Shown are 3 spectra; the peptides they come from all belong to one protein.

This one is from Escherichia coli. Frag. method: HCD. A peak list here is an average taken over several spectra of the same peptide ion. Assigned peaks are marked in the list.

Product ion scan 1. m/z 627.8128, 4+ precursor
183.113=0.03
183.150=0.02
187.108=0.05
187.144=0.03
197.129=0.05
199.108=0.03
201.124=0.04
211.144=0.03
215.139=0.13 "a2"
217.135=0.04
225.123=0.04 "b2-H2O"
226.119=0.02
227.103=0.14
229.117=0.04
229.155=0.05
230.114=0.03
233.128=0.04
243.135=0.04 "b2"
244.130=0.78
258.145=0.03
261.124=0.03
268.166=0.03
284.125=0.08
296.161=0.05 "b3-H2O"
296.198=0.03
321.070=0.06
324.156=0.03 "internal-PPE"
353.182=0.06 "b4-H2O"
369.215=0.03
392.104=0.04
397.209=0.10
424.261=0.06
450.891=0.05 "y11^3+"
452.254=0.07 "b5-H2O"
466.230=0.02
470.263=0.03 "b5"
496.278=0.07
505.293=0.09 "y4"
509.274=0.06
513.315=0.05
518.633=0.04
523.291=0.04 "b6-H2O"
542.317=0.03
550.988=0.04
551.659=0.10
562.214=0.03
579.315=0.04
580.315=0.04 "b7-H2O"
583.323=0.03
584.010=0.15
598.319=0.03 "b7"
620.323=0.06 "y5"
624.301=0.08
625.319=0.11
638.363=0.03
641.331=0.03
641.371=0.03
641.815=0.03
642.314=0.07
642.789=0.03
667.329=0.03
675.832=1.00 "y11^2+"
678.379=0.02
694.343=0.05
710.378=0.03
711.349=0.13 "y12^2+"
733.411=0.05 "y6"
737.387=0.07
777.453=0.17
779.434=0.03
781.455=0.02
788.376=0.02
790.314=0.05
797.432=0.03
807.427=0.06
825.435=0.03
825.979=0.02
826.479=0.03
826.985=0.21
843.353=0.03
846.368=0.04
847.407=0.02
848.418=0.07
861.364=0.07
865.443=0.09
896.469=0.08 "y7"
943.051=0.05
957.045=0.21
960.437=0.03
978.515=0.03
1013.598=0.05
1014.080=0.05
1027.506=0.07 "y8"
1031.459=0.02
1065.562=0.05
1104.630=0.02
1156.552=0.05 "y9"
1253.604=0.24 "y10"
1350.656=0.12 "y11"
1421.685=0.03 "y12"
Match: ELAGVAGC[+31.9898]AVAIAPPEMYIDMAKR
Reliability: confident, 99%

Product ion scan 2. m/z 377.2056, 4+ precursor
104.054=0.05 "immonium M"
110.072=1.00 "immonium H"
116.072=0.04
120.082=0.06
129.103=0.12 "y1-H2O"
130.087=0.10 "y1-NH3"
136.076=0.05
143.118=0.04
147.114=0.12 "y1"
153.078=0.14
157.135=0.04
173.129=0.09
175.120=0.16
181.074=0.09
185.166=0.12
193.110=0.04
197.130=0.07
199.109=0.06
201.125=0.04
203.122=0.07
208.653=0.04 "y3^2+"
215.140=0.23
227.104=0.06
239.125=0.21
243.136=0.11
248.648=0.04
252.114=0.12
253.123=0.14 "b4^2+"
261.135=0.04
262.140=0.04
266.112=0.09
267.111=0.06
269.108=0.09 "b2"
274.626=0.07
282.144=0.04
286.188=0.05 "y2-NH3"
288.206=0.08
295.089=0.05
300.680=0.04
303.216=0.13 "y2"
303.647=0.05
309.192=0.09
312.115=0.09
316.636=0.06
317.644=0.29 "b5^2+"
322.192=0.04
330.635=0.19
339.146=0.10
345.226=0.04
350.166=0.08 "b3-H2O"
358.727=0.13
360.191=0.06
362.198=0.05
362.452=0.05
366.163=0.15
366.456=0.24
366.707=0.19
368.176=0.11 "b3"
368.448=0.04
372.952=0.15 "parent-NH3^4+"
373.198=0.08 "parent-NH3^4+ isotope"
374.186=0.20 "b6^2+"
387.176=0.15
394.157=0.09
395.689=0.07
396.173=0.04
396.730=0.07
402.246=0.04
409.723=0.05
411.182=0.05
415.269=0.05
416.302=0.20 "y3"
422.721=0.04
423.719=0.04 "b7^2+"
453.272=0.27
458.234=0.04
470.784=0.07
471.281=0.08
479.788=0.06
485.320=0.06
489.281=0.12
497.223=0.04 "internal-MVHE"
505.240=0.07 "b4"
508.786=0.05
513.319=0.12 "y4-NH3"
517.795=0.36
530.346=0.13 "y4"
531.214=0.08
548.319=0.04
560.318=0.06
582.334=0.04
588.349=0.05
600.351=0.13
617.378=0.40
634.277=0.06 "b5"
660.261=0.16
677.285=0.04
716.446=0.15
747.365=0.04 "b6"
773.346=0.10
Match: HMVHELVS[+43.0058]NLRK
Reliability: confident, 99%

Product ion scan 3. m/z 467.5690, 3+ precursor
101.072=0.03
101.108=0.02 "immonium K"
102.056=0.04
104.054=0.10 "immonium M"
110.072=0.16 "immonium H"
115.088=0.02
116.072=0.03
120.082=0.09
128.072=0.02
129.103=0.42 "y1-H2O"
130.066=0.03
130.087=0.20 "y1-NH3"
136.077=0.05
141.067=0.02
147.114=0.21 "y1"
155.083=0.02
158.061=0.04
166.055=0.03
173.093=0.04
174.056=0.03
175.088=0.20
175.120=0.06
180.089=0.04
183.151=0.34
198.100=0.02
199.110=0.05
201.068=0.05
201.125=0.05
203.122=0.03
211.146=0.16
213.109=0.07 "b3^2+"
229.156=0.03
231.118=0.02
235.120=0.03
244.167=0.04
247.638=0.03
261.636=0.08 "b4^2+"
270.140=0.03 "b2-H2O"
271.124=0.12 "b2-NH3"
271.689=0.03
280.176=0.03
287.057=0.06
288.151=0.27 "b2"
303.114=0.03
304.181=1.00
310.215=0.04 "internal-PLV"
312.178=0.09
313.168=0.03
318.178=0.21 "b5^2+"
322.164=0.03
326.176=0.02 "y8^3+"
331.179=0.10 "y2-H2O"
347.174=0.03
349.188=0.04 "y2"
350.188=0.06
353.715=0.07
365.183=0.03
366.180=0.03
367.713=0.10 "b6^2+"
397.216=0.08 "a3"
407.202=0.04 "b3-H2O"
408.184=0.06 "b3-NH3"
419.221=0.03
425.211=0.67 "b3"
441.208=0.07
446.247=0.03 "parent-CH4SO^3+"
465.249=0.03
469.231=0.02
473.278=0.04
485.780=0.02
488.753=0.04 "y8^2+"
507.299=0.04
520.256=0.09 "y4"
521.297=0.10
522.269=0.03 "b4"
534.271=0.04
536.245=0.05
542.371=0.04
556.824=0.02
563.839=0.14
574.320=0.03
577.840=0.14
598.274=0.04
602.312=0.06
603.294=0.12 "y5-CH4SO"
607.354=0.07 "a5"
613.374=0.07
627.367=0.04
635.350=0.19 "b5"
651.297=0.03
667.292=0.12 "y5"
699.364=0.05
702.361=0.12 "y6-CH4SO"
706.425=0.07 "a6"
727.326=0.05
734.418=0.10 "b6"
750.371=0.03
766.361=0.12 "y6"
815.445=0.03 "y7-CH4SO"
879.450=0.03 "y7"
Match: MRHPLVM[+15.9949]GNW[+15.9949]K
Reliability: confident, 99%

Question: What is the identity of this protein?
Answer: Triosephosphate isomerase (tpiA, P0A858).

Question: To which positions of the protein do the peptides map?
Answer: MRHPLVMGNWK (1-11), HMVHELVSNLRK (17-28), ELAGVAGCAVAIAPPEMYIDMAKR (29-52).

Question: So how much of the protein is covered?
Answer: Coverage: 47 of 255 residues, 18%.